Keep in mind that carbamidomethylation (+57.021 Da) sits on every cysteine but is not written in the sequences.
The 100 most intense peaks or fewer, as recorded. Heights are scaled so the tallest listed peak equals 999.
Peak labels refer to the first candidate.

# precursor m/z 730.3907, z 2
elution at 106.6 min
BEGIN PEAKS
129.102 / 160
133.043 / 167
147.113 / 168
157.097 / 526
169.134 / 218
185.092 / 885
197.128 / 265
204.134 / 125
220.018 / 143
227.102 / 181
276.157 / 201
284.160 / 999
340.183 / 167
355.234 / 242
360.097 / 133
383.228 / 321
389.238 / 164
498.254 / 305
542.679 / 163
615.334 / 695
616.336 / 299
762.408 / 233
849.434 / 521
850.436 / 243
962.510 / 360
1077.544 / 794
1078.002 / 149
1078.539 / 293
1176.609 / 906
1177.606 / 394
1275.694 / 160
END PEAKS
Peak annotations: nothing assigned
Candidate sequences: no reliable match
Neutral mass: 1458.767 Da

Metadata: Cleavage enzyme: trypsin. MS instrument: Q Exactive | fragmentation: HCD.